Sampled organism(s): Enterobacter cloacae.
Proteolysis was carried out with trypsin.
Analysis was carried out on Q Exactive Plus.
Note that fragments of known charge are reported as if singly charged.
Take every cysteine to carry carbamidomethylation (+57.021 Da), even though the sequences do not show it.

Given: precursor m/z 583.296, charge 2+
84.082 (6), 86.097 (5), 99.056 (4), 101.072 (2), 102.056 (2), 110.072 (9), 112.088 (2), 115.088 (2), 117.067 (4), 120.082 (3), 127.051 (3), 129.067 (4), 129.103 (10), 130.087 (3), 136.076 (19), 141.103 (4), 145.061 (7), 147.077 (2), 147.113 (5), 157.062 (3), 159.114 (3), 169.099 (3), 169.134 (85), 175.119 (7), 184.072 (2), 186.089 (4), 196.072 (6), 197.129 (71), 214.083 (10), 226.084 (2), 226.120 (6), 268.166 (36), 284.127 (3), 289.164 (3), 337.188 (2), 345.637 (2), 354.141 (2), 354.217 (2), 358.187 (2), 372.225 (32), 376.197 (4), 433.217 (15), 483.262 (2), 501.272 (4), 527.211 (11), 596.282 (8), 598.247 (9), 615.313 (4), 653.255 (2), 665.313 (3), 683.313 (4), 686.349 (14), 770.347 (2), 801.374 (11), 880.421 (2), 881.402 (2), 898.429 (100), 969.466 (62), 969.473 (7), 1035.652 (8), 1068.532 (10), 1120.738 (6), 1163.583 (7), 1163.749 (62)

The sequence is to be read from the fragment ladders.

The precursor ion (m/z 583.296, charge 2+) has a neutral mass of 1164.577 Da.

Here is the y series, read from the C-terminus and starting from water plus a proton (19.018):
y1 147.113: +128.095 = K
y3 372.225: +225.112 = possibly P + Q
y4 501.272: +129.047 = E
y5 615.313: +114.041 = N
y6 686.349: +71.036 = A
y7 801.374: +115.025 = D
y8 898.429: +97.055 = P
y9 969.466: +71.037 = A
y10 1068.532: +99.066 = V
Intact peptide (MH+) less the final y ion: 97.05 = P

b series | from N-terminus | start H+ (1.007):
b2 197.129: +196.122 = possibly P + V
b3 268.166: +71.037 = A

Putting the steps together: PVAPDANE{225.112}K. This is not a full sequence.

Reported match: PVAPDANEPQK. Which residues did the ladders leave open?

PQ weighs 225.111, for the gap of 225.112.
Peptide mass: 1164.578 Da (calculated).

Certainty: secure, 99%
Fragment ions: Imm-K-NH3 at 84.08, Imm-Q at 101.07, Imm-E at 102.06, y1-H2O at 129.10, y1-NH3 at 130.09, int. AP-CO at 141.10, y1 at 147.11, int. AP at 169.10, a2 at 169.13, int. AN at 186.09, b2 at 197.13, int. PQ at 226.12, b3 at 268.17, int. APD at 284.13, y3-H2O at 354.22, y3 at 372.23, y4-H2O at 483.26, y4 at 501.27, int. PDANE at 527.21, y5 at 615.31, y6 at 686.35, y7 at 801.37, y8-H2O at 880.42, y8-NH3 at 881.40, y8 at 898.43, y9 at 969.47, y10 at 1068.53